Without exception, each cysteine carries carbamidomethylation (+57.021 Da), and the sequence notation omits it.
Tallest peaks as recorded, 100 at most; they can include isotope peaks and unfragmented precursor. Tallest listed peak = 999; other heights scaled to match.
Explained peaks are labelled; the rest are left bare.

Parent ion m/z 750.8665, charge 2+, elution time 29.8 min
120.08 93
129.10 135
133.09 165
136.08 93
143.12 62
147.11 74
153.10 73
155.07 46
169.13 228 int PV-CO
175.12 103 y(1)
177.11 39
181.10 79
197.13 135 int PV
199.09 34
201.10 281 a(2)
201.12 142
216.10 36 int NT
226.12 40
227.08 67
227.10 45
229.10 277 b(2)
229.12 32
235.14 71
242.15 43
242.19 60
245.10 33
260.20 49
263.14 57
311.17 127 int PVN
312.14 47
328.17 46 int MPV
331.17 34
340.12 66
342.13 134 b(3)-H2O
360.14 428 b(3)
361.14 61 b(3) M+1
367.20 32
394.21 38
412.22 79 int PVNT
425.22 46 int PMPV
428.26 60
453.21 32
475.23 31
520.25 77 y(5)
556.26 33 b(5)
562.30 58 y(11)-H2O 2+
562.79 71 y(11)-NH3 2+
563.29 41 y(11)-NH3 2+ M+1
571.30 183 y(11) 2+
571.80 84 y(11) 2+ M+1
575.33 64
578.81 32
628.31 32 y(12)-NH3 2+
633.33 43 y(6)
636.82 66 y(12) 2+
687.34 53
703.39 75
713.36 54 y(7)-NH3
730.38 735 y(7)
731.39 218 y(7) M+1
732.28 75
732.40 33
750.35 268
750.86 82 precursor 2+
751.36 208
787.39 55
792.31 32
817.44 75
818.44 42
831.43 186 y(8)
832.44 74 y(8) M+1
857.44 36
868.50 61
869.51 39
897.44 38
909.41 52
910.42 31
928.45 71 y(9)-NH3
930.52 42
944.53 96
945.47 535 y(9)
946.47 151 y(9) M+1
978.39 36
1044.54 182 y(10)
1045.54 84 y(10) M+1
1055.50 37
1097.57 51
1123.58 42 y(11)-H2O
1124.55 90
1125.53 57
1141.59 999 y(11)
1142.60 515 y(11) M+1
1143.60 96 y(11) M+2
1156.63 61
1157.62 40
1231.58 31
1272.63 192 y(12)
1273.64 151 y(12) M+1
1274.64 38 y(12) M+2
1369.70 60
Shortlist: {"MPMPVNTPLGSNSR": "almost certain"}
Chemical formula: C62H105N19O20S2 | Monoisotopic mass: 1499.7225 Da | Error: -2.7 ppm | Share of listed intensity explained: 65% | Bonds covered: 9 of 13 | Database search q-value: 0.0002 | From protein: Nuclear receptor coactivator 6 (NCOA6, Q14686) | Protein positions: 1097-1110 | Stretches of unproven order: M1-P2, G10-S13

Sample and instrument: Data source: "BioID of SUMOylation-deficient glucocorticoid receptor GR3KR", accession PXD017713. Sample species: Homo sapiens. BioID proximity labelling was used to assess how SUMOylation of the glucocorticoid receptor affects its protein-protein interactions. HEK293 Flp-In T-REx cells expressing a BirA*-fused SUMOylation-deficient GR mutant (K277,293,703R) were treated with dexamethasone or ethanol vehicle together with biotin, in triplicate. The proteins underwent trypsin digestion. The fragmentation method was HCD, and the measurements were made on LTQ Orbitrap Elite.